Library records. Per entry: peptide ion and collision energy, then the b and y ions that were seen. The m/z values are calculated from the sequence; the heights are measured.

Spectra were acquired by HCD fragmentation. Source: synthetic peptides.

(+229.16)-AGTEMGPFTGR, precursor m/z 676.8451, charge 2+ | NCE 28
588.319 100.00% (b(4)+), 765.371 77.00% (y(7)+), 776.381 66.02% (b(6)+), 301.207 64.01% (b(1)+), 719.360 50.98% (b(5)+),
175.119 48.00% (y(1)+), 1052.483 43.99% (y(10)+), 634.331 37.01% (y(6)+), 1020.502 28.00% (b(8)+), 1178.571 25.00% (b(10)+),
459.276 23.00% (b(3)+), 358.229 18.99% (b(2)+), 577.309 18.99% (y(5)+), 333.188 14.00% (y(3)+), 1121.550 14.00% (b(9)+),
232.140 12.00% (y(2)+), 894.414 11.00% (y(8)+), 995.461 10.00% (y(9)+)

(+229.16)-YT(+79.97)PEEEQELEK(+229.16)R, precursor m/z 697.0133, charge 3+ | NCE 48
175.119 100.00% (y(1)+), 393.234 93.99% (b(1)+), 266.692 48.00% (y(2)++), 532.377 26.00% (y(2)+), 387.755 15.00% (y(4)++),
758.396 8.00% (y(10)++), 774.503 7.00% (y(4)+), 516.306 6.00% (y(6)++), 645.349 5.00% (y(8)++), 331.213 4.00% (y(3)++),
574.248 4.00% (b(2)+), 903.546 4.00% (y(5)+), 1031.605 4.00% (y(6)+), 1160.647 4.00% (y(7)+), 1289.690 4.00% (y(8)+),
1418.732 4.00% (y(9)+), 1515.785 4.00% (y(10)+), 452.277 3.00% (y(5)++), 580.827 3.00% (y(7)++), 661.419 3.00% (y(3)+),
709.870 2.00% (y(9)++)

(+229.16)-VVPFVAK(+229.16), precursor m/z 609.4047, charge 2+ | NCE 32
790.502 100.00% (y(5)+), 428.307 89.99% (b(2)+), 329.239 50.98% (b(1)+), 889.571 25.00% (y(6)+), 447.313 15.00% (y(2)+),
376.276 10.00% (y(1)+), 546.381 7.00% (y(3)+), 771.497 7.00% (b(5)+), 395.755 4.00% (y(5)++), 445.289 4.00% (y(6)++),
672.428 4.00% (b(4)+), 693.450 4.00% (y(4)+), 525.360 2.00% (b(3)+), 842.534 2.00% (b(6)+)

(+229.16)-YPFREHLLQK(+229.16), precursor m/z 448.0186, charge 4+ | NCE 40
530.282 100.00% (b(6)++), 376.276 68.02% (y(1)+), 504.334 62.99% (y(2)+), 461.753 43.99% (b(5)++), 393.234 37.01% (b(1)+),
397.232 28.00% (b(4)++), 617.418 13.00% (y(3)+), 586.824 12.00% (b(7)++), 922.498 9.00% (b(5)+), 637.355 7.00% (b(3)+),
1059.557 4.00% (b(6)+), 353.857 3.00% (b(6)+++), 490.286 3.00% (b(2)+), 643.366 3.00% (b(8)++), 793.456 2.00% (b(4)+),
698.917 1.00% (y(9)++)

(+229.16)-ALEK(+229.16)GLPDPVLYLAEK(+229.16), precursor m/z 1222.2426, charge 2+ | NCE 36
1161.708 100.00% (y(8)+), 376.276 81.59% (y(1)+), 1282.777 81.59% (b(8)+), 1070.697 42.11% (b(6)+), 641.892 34.20% (b(8)++),
576.355 31.57% (y(3)+), 1373.788 31.57% (y(10)+), 957.613 26.32% (b(5)+), 505.318 21.06% (y(2)+), 689.440 21.06% (y(4)+),
965.587 18.42% (y(6)+), 543.334 15.78% (b(3)+), 852.503 15.78% (y(5)+), 900.592 15.78% (b(4)+), 301.207 13.16% (b(1)+),
414.291 13.16% (b(2)+), 739.953 10.53% (b(10)++), 878.026 10.53% (b(12)++), 1072.143 10.53% (y(15)++), 796.495 7.89% (b(11)++)

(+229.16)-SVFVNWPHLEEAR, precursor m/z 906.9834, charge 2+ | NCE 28
851.437 100.00% (y(7)+), 776.450 58.01% (b(5)+), 246.156 56.98% (y(2)+), 962.530 54.00% (b(6)+), 563.339 52.00% (b(3)+),
416.271 50.98% (b(2)+), 1397.696 42.99% (y(11)+), 1151.559 39.99% (y(9)+), 662.407 38.99% (b(4)+), 317.202 37.01% (b(1)+),
1037.516 34.01% (y(8)+), 175.119 32.01% (y(1)+), 1250.628 26.00% (y(10)+), 375.199 23.00% (y(3)+), 1496.765 18.99% (y(12)+),
598.824 15.00% (b(8)++), 784.409 13.00% (b(11)++), 1438.768 12.00% (b(10)+), 1567.811 12.00% (b(11)+), 504.241 11.00% (y(4)+),
819.927 11.00% (b(12)++), 719.888 10.00% (b(10)++), 1638.848 9.00% (b(12)+), 754.384 8.00% (y(6)+)

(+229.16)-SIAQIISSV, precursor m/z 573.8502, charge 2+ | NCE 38
629.382 100.00% (b(4)+), 742.466 54.00% (b(5)+), 501.323 23.00% (b(3)+), 205.118 15.00% (y(2)+), 430.286 10.00% (b(2)+),
855.550 9.00% (b(6)+), 118.086 5.00% (y(1)+), 292.150 4.00% (y(3)+), 317.202 3.00% (b(1)+), 942.582 2.00% (b(7)+)

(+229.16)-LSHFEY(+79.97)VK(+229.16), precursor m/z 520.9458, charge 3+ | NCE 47
430.286 100.00% (b(2)+), 376.276 62.99% (y(1)+), 343.254 49.00% (b(1)+), 567.345 46.00% (b(3)+), 475.344 27.00% (y(2)+),
284.176 22.00% (b(3)++), 422.232 11.00% (b(5)++), 718.374 9.00% (y(3)+), 357.710 6.00% (b(4)++), 843.456 3.00% (b(5)+),
714.414 2.00% (b(4)+), 847.416 2.00% (y(4)+), 994.485 2.00% (y(5)+), 543.747 1.00% (b(6)++)

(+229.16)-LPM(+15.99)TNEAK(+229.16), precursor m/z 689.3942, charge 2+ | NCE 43
343.254 100.00% (b(1)+), 376.276 48.00% (y(1)+), 447.313 48.00% (y(2)+), 690.398 30.00% (y(4)+), 791.446 16.00% (y(5)+),
576.355 13.00% (y(3)+), 440.307 4.00% (b(2)+), 587.342 1.00% (b(3)+), 802.433 1.00% (b(5)+), 1035.534 1.00% (y(7)+)

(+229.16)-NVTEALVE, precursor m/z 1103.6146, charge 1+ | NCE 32
744.409 100.00% (b(5)+), 857.493 81.01% (b(6)+), 673.372 60.01% (b(4)+), 956.561 36.01% (b(7)+), 443.282 28.00% (b(2)+),
344.213 26.00% (b(1)+), 544.329 21.00% (b(3)+)

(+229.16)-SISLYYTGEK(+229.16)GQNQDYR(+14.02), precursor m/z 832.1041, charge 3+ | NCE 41
352.198 100.00% (y(2)+), 317.202 35.01% (b(1)+), 517.318 27.00% (b(3)+), 189.135 25.00% (y(1)+), 630.402 20.00% (b(4)+),
430.286 15.00% (b(2)+), 793.466 11.00% (b(5)+), 956.529 3.00% (b(6)+), 467.225 2.00% (y(3)+), 709.326 2.00% (y(5)+),
894.406 2.00% (y(7)+), 595.283 1.00% (y(4)+), 1243.641 1.00% (b(9)+)

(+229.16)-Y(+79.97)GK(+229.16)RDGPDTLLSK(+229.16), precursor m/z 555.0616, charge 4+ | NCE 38
476.574 100.00% (b(8)+++), 463.308 75.00% (y(2)+), 576.392 41.99% (y(3)+), 790.524 29.00% (y(5)+), 386.874 27.00% (b(5)+++),
376.276 24.00% (y(1)+), 585.646 17.00% (b(11)+++), 547.952 14.00% (b(10)+++), 510.257 12.00% (b(9)+++), 714.358 9.00% (b(8)++),
444.243 8.00% (b(3)++), 689.476 8.00% (y(4)+), 348.532 6.00% (b(4)+++), 579.807 6.00% (b(5)++), 405.881 5.00% (b(6)+++),
438.232 3.00% (b(7)+++), 1059.625 3.00% (y(8)+)

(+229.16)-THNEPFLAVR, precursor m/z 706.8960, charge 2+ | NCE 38
702.430 100.00% (y(6)+), 175.119 72.02% (y(1)+), 711.362 68.99% (b(4)+), 404.711 52.00% (b(5)++), 478.245 52.00% (b(6)++),
331.218 40.99% (b(1)+), 1082.574 37.01% (y(9)+), 945.515 34.01% (y(8)+), 582.320 27.00% (b(3)+), 468.277 26.00% (b(2)+),
570.306 18.01% (b(8)++), 534.787 17.00% (b(7)++), 831.472 17.00% (y(7)+), 1139.605 15.00% (b(8)+), 1238.673 15.00% (b(9)+),
955.484 13.00% (b(6)+), 1068.568 11.00% (b(7)+), 345.224 10.00% (y(3)+), 541.791 10.00% (y(9)++), 458.309 8.00% (y(4)+),
274.187 7.00% (y(2)+), 808.415 3.00% (b(5)+), 605.377 2.00% (y(5)+), 619.840 2.00% (b(9)++)